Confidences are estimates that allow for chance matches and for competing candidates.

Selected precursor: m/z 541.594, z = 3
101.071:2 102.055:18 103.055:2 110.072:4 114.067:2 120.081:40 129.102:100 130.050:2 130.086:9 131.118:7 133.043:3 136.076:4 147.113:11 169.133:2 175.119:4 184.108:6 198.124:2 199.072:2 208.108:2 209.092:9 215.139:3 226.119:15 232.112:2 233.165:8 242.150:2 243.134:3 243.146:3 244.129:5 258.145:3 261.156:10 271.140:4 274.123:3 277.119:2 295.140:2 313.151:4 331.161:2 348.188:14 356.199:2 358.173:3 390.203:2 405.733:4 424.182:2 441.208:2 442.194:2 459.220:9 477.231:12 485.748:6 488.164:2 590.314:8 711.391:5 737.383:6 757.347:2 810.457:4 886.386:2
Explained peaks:
m/z 102.055: immonium E
m/z 120.081: immonium F
m/z 129.102: a1
m/z 130.086: y1-NH3
m/z 147.113: y1
m/z 215.139: IE-CO internal
m/z 243.134: IE internal
m/z 243.146: a2
m/z 244.129: y2-NH3
m/z 261.156: y2
m/z 271.140: b2
m/z 277.119: EF internal
m/z 331.161: y3-NH3
m/z 348.188: y3
m/z 358.173: NKD internal
m/z 390.203: EFI internal
m/z 459.220: y4-H2O
m/z 477.231: y4
m/z 488.164: DNEE internal
m/z 590.314: y5
m/z 737.383: y6
m/z 757.347: b6
m/z 886.386: b7
Plausible peptides:
#1 (cam)-VNKDNEEFIESNK	70%
#2 something else	30%

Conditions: The sample was prepared from Rattus norvegicus. Experimental condition: method: nanoLC-MS/MS, data-dependent acquisition, label-free. Cleaved with trypsin.